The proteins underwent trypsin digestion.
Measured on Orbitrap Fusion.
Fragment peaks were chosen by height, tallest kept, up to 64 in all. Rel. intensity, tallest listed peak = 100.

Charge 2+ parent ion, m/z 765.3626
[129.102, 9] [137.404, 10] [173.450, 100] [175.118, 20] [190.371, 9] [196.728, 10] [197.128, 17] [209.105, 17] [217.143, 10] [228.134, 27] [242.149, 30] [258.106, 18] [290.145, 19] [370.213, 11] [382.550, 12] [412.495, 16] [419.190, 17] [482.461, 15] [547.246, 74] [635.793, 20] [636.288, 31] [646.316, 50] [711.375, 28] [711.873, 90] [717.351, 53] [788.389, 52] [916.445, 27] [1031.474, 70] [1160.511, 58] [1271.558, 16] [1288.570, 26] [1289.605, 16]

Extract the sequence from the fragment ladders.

Since the precursor at m/z 765.3626 has charge 2+, its neutral mass is 1528.711 Da.

Start at 19.018 (water plus a proton) and follow the y series from the C-terminus:
y1 175.118: +156.100 = R
y2 290.145: +115.027 = D
y3 419.190: +129.045 = E
y4 547.246: +128.056 = Q
y5 646.316: +99.070 = V
y6 717.351: +71.035 = A
y7 788.389: +71.038 = A
y8 916.445: +128.056 = Q
y9 1031.474: +115.029 = D
y10 1160.511: +129.037 = E
y11 1288.570: +128.059 = Q
Whole peptide (MH+) minus the last y ion: 241.15 = tentatively L/I + Q, order unknown

These steps get as far as <241.15>QEDQAAVQEDR, leaving the gaps open.

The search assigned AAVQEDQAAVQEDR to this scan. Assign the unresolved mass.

241.15 Da is AAV, whose residues add up to 241.143.
Peptide mass: 1528.712 Da (calculated).

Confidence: almost certain
Annotated peaks: 175.118 y(1) | 228.134 int VQ | 242.149 b(3) | 258.106 int QE | 290.145 y(2) | 419.190 y(3) | 547.246 y(4) | 646.316 y(5) | 717.351 y(6) | 788.389 y(7) | 916.445 y(8) | 1031.474 y(9) | 1160.511 y(10) | 1271.558 y(11)-NH3 | 1288.570 y(11)